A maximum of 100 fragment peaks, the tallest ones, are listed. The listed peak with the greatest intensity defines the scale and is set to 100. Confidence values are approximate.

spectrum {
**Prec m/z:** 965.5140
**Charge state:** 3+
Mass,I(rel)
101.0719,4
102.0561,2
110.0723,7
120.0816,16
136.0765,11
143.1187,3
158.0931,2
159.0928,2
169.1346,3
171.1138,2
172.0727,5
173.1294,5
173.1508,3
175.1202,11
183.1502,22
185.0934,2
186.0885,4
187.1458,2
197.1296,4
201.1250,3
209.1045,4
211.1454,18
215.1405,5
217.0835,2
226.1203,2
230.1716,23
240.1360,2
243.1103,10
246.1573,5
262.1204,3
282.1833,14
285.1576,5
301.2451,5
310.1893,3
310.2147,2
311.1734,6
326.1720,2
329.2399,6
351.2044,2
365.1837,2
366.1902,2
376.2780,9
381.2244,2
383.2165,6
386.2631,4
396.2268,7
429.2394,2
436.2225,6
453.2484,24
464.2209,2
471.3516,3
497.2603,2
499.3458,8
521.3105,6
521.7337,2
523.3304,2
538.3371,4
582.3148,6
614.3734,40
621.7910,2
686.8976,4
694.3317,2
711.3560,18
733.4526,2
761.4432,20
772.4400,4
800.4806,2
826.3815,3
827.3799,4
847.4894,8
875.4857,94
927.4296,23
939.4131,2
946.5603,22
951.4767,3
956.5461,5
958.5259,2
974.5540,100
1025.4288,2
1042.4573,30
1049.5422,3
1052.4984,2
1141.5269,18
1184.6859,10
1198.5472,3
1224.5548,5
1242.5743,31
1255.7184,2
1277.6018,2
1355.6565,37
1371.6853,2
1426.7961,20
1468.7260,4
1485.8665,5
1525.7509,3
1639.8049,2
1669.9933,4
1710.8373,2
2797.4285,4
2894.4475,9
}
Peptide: (+229.16)-VGLDFNVPIANGILTVDTDEQAHAR [99%]
Formula: C124[13C]4H205N34[15N]O41; Error: +2.2 ppm; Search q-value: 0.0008; Protein: 6,7-dimethyl-8-ribityllumazine synthase (ribH, Q0K7T9); Protein positions: 105-129; Precursor neutral mass: 2893.520 Da
Marked peaks:
- 974.5540: b7
- 875.4857: b6
- 614.3734: b4
- 1355.6565: y12
- 1242.5743: y11
- 1042.4573: y9
- 453.2484: internal PIANG
- 230.1716: intact tag
- 927.4296: y8
- 946.5603: a7
- 183.1502: internal PI-28
- 1426.7961: b12
- 761.4432: b5
- 211.1454: internal PI
- 711.3560: y6
- 1141.5269: y10
- 120.0816: imm(F)
- 282.1833: internal PIA
- 175.1202: y1
- 1184.6859: b9
- 243.1103: internal ANG
- 847.4894: a6
- 499.3458: b3
- 110.0723: imm(H)
- 396.2268: internal PIAN
- 582.3148: y5
- 329.2399: b1
- 311.1734: internal NVP
- 383.2165: y3
- 173.1294: internal TV-28
- 172.0727: internal NG
- 956.5461: b7-18
- 246.1573: y2
- 285.1576: internal NGI
- 1224.5548: y11-18
- 301.2451: a1
- 215.1405: internal LT
- 197.1296: internal VP
- 209.1045: internal AH
- 386.2631: b2
- 186.0885: internal AN
- 101.0719: imm(Q)
- 143.1187: internal GL-28
- 169.1346: internal VP-28
- 201.1250: internal TV
- 1525.7509: y14
- 826.3815: y7
- 262.1204: internal FN
- 471.3516: a3
- 1255.7184: b10
- 1025.4288: y9-17
- 310.2147: internal VPI
- 1639.8049: y15
- 158.0931: y1-17
- 366.1902: y3-17
- 187.1458: internal LT-28
- 171.1138: internal GL
- 1710.8373: y16
- 217.0835: internal DT
- 464.2209: y8^2+
- 102.0561: imm(E)
- 521.7337: y9^2+
- 694.3317: y6-17
- 621.7910: y11^2+

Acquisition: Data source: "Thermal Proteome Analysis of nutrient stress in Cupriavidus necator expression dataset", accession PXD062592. Sample source (organism): Cupriavidus necator H16. Conditions of this sample: strain: H16; material: cells. Protease: trypsin. The mass spectrometer was Q Exactive. Peaks come from MaxQuant's processed lists, in which most multiply charged fragments are given as 1+.